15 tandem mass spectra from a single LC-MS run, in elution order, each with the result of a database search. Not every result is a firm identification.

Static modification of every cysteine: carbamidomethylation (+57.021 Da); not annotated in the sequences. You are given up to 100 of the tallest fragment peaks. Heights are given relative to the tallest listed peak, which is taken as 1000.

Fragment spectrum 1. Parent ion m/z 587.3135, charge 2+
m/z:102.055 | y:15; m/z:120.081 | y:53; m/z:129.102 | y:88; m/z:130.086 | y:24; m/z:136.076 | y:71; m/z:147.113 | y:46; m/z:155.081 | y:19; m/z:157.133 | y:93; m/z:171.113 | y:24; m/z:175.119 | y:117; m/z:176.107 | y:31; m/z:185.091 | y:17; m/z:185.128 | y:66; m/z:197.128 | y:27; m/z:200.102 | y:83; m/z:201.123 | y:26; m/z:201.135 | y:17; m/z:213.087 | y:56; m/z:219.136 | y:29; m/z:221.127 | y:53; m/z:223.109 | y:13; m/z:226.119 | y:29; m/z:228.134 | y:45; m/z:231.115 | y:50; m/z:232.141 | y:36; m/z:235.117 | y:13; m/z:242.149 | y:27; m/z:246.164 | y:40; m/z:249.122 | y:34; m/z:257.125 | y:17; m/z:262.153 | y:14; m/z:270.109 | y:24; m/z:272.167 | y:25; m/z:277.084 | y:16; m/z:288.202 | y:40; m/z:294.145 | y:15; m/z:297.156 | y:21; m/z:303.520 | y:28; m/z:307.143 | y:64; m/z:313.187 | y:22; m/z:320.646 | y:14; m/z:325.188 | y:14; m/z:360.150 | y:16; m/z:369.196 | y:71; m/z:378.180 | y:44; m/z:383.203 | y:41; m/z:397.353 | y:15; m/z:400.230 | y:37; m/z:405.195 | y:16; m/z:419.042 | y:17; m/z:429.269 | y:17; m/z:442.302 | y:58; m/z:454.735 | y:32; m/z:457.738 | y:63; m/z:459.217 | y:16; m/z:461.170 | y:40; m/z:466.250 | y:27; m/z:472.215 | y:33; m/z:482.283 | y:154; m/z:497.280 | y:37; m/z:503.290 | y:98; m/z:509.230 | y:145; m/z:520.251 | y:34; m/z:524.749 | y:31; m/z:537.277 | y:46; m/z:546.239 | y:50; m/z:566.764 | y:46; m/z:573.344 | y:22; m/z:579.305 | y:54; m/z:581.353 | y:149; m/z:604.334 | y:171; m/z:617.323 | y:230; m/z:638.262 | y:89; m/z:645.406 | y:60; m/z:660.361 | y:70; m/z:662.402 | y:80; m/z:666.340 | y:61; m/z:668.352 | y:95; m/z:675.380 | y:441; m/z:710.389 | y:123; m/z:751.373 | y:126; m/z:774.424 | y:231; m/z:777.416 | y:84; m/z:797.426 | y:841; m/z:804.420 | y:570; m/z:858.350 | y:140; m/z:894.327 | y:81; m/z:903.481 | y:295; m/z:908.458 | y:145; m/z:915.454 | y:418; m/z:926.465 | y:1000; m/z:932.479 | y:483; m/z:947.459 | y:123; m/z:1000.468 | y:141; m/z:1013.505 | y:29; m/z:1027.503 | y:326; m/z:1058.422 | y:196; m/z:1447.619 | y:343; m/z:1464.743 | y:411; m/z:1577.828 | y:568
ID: AAVQEATGALSR
Certainty: very likely, 85%
Chemical formula: C48H84N16O18
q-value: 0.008
Protein's organism: Chlamydomonas reinhardtii
Peaks accounted for:
175.119  y1
262.153  y2
503.290  y5
604.334  y6
675.380  y7
804.420  y8
932.479  y9
242.149  b3
915.454  y9-NH3
457.738  y9-H2O++
102.055  imm E
Likely interfering peptide: FTESEVIHGR [z=2] - y2 232.141, b2 249.122, y3 369.196, y4 482.283, y5 581.353, y6 710.389, y7 797.426, y8 926.465, b9 1000.468

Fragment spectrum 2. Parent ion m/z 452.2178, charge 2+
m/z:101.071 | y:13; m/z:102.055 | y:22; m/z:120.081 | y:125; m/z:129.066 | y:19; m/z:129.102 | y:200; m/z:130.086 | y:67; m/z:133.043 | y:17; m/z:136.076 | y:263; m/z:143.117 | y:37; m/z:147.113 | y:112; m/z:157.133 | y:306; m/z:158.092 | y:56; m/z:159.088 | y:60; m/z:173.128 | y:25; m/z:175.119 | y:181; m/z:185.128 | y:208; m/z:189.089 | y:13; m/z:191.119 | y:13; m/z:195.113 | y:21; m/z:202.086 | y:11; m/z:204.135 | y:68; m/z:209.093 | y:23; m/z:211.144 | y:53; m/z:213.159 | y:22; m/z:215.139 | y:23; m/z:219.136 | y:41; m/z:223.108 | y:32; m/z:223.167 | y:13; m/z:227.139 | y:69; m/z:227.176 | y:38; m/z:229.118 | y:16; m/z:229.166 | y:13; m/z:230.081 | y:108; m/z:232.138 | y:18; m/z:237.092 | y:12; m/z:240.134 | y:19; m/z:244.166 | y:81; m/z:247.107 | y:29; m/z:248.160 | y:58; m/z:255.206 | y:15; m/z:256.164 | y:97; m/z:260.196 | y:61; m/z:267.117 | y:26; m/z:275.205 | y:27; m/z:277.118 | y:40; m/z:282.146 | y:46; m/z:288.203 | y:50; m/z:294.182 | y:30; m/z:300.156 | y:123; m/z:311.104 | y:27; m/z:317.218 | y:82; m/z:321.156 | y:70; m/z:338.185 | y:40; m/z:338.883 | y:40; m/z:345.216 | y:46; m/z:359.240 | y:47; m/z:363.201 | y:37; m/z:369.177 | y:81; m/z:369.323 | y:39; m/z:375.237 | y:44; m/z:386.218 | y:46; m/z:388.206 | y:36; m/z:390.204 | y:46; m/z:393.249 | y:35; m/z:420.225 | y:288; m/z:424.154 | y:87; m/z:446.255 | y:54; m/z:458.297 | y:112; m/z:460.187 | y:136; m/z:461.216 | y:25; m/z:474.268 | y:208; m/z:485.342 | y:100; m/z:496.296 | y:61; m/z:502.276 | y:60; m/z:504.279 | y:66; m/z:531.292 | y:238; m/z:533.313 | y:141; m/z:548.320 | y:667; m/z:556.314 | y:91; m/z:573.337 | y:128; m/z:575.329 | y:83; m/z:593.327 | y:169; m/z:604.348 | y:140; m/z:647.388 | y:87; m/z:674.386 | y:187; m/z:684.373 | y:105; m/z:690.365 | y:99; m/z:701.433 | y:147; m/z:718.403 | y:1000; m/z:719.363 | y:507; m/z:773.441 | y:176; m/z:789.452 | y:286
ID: YM(+15.99)FELGK
Certainty: likely, 80%
Peaks accounted for:
147.113  y1
204.135  y2
317.218  y3
446.255  y4
593.327  y5
311.104  b2
129.102  y1-H2O
130.086  y1-NH3
575.329  y5-H2O
247.107  b2-CH4SO
102.055  imm E
120.081  imm F
136.076  imm Y

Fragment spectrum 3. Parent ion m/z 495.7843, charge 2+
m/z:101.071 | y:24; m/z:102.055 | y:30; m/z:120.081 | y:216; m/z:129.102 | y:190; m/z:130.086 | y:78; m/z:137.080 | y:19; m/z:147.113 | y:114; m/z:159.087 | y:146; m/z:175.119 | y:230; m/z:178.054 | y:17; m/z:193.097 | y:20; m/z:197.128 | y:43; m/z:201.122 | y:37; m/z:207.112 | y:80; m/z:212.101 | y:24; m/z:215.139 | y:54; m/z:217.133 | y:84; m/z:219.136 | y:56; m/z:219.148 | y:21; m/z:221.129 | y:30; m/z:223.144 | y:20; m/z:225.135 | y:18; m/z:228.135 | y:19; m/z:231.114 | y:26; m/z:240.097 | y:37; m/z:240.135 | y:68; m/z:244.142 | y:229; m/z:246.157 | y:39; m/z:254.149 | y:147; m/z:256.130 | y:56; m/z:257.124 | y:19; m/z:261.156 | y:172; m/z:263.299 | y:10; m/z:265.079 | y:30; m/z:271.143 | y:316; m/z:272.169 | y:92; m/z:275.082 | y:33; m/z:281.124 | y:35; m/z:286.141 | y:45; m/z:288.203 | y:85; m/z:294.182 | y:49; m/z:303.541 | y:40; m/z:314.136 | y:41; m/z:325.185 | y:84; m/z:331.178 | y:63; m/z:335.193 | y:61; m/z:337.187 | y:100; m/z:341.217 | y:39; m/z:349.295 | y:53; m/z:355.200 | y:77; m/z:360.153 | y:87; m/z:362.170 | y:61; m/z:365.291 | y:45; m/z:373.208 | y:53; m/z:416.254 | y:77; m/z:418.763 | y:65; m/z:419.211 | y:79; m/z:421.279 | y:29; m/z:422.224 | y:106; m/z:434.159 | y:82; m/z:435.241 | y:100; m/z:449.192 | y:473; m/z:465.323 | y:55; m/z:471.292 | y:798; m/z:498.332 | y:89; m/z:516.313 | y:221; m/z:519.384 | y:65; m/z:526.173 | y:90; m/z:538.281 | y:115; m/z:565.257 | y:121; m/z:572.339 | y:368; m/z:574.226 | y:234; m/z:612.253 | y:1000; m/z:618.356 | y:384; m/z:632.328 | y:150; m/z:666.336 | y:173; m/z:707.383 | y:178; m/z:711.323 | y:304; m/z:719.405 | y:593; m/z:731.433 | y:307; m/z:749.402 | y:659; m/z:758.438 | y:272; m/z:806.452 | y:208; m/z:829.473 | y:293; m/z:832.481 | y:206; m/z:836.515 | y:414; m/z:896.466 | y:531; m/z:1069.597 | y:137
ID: GTLFTPLNK
Certainty: very likely, 95%
Chemical formula: C46H75N11O13
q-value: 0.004
Protein's organism: Chlamydomonas reinhardtii
Peaks accounted for:
147.113  y1
261.156  y2
471.292  y4
572.339  y5
719.405  y6
832.481  y7
129.102  y1-H2O
130.086  y1-NH3
254.149  b3-H2O
325.185  internal PLN
120.081  imm F

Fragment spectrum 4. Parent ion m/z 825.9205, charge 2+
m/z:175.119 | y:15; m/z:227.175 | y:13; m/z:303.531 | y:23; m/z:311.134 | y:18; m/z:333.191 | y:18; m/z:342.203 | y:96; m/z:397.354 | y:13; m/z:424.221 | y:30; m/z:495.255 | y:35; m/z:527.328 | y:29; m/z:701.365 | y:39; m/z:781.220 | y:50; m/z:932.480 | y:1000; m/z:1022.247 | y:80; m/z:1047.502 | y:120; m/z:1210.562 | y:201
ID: ILDVYDPASTGAATTR
Certainty: very likely, 90%
Chemical formula: C71H115N19O26
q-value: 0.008
Protein's organism: Chlamydomonas reinhardtii
Peaks accounted for:
175.119  y1
932.480  y10
1047.502  y11
1210.562  y12
227.175  b2
342.203  b3

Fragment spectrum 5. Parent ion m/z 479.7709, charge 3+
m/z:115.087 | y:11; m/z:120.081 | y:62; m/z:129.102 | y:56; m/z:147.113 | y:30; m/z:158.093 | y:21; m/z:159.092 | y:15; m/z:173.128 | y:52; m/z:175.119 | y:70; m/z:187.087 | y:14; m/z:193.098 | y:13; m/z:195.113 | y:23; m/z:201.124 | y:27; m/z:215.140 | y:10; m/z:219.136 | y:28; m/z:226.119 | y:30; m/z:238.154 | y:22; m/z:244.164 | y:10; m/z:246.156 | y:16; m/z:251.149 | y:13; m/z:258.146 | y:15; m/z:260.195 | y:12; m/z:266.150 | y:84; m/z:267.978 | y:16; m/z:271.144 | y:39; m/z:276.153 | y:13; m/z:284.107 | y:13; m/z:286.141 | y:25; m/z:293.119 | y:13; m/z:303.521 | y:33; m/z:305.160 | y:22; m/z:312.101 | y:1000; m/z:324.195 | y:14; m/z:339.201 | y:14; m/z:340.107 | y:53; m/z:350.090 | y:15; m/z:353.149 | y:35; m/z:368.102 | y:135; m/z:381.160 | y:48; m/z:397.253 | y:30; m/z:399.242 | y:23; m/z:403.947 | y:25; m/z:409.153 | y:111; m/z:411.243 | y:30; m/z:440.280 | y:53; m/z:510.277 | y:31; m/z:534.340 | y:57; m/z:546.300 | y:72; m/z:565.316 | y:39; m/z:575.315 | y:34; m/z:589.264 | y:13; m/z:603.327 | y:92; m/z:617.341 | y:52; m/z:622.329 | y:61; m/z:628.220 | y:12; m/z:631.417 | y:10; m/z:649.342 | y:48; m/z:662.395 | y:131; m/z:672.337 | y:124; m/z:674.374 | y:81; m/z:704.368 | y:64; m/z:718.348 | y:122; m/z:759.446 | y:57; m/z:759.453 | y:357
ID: unidentified

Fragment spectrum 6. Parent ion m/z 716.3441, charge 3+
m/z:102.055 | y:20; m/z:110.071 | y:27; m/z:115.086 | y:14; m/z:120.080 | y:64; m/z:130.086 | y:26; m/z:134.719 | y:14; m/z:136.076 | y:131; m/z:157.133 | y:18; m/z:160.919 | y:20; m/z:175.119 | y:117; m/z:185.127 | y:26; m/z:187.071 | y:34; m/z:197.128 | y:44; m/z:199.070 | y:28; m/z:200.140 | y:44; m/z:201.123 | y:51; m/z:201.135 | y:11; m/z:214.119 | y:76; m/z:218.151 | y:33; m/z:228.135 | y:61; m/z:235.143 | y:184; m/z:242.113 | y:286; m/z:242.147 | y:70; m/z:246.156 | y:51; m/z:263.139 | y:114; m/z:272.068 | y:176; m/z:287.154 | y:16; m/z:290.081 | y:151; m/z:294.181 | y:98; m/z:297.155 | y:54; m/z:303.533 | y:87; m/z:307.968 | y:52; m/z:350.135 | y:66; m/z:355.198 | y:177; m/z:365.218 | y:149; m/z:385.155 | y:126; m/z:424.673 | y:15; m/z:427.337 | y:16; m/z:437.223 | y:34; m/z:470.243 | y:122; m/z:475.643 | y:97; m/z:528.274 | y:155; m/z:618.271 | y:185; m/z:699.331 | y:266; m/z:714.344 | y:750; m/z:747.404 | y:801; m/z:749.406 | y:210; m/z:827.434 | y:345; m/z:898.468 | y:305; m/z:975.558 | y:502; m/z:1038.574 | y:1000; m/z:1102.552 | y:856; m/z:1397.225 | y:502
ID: unknown

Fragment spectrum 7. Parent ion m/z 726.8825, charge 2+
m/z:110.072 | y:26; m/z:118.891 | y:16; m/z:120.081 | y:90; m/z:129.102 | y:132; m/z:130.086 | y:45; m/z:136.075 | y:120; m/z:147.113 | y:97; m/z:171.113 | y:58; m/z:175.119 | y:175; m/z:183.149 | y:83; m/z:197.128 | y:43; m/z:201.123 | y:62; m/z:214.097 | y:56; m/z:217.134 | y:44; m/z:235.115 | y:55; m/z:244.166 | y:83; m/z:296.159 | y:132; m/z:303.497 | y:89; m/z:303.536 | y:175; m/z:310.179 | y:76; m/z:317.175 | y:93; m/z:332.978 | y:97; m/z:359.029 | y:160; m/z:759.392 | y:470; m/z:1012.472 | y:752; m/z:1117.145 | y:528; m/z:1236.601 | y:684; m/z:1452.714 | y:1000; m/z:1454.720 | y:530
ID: unidentified

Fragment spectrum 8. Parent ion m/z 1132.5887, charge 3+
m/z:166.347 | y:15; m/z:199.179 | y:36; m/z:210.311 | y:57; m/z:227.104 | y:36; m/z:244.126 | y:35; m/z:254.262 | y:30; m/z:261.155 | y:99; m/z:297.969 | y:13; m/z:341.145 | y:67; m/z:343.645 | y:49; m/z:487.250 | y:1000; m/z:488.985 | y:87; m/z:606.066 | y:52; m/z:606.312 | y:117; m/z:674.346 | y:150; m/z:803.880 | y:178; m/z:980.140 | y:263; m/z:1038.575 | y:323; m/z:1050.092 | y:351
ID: not identified

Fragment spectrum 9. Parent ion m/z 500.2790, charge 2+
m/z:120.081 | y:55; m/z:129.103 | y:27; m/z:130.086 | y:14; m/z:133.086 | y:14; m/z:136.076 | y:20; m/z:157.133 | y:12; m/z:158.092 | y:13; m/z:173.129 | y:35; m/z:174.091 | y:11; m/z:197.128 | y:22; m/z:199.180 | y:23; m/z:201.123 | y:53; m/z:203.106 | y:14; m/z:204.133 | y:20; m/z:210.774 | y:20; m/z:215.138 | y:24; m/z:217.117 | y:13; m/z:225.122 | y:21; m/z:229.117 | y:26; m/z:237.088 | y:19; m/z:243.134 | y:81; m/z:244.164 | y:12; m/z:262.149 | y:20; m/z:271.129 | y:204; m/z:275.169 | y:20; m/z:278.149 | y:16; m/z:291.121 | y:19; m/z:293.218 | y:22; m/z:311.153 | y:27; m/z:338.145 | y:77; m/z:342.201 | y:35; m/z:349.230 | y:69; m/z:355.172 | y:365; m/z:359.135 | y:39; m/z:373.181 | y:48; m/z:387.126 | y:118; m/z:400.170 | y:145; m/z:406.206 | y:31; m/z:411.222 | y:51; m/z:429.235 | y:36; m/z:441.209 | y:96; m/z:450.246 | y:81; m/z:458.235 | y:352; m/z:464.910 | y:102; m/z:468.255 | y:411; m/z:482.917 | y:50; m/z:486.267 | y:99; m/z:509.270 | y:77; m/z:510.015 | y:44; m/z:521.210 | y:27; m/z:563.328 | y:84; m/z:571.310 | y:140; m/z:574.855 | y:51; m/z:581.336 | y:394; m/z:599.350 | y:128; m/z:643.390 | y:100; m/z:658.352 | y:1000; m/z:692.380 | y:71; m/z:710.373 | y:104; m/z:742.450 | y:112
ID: unknown

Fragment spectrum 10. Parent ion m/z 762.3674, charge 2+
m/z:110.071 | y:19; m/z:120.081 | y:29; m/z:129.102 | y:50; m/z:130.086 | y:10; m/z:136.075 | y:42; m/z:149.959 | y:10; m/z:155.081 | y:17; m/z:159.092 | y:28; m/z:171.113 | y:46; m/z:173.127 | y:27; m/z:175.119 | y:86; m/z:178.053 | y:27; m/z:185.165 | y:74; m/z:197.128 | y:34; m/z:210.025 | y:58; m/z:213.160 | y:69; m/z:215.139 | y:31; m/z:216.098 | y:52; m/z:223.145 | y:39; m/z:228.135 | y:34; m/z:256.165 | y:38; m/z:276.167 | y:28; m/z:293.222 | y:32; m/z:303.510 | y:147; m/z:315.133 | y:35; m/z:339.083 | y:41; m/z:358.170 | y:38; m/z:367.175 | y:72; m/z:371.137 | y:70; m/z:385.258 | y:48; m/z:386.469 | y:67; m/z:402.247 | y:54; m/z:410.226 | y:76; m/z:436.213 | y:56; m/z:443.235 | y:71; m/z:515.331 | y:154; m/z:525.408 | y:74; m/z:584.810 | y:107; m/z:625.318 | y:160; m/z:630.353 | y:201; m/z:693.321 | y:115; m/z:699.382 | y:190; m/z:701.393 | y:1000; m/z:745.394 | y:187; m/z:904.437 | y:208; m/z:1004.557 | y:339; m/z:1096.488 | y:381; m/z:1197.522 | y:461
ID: no reliable match

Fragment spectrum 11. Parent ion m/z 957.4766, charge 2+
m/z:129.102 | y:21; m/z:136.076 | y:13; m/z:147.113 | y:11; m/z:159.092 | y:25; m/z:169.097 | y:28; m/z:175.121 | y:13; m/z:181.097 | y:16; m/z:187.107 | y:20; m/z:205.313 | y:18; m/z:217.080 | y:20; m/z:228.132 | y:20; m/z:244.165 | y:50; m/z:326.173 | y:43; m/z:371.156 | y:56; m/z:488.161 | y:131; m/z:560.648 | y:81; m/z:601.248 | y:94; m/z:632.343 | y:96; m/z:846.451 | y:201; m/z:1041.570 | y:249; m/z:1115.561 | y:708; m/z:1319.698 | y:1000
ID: VSCTFPTLYAAAGPFSPK
Certainty: very likely, 90%
Chemical formula: C89H132N20O25S
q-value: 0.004
Peaks accounted for:
147.113  y1
244.165  y2
632.343  y6
1319.698  y13
187.107  b2
129.102  y1-H2O
169.097  b2-H2O
136.076  imm Y

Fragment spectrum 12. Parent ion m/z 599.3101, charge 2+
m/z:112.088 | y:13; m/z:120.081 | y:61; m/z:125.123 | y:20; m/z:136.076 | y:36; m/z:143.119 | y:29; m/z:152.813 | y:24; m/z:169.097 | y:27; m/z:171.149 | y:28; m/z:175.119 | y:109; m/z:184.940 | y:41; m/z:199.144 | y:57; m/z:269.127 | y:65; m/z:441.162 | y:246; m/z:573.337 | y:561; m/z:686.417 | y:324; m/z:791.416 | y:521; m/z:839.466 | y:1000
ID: (-17.03)-QVDDALGDLIR
Certainty: likely, 80%
Peaks accounted for:
175.119  y1
573.337  y5
686.417  y6
441.162  b4
112.088  imm R-NH3

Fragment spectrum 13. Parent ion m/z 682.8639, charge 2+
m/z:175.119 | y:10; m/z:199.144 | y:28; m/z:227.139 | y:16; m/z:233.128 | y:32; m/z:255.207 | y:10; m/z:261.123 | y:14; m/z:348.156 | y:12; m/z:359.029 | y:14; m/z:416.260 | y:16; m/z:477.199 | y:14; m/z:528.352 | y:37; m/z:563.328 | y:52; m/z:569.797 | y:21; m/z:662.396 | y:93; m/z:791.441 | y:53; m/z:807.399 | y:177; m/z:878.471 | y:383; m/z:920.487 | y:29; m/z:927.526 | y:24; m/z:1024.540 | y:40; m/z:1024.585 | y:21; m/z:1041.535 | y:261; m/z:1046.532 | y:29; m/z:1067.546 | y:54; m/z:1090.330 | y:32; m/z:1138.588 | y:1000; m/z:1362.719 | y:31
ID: not identified

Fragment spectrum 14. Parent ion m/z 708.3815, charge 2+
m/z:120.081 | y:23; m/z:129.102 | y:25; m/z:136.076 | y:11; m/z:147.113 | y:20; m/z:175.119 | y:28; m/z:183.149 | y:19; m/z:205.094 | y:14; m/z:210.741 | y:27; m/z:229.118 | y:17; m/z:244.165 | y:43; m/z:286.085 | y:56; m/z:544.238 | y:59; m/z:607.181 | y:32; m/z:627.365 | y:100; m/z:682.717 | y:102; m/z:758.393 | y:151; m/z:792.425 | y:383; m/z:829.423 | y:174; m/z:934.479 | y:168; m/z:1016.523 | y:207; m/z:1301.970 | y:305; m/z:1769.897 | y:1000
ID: none found

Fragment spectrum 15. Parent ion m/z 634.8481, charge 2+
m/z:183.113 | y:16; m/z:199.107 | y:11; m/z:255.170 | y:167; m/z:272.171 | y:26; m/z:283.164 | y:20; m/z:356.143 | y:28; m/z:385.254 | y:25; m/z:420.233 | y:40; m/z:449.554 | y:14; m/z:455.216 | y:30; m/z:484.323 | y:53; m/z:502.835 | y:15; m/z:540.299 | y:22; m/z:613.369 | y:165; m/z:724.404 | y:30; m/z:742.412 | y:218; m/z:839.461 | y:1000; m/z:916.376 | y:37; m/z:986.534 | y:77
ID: no peptide assigned

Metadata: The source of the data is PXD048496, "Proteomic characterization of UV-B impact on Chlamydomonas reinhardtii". Species of origin: Chlamydomonas reinhardtii. Recorded for this sample: material: cells, membrane-enriched pellet; treatment: control (UV-B blocked); time: 16 h; medium: High Salt Medium. Digestion was done with trypsin. The instrument in this experiment was Q Exactive HF.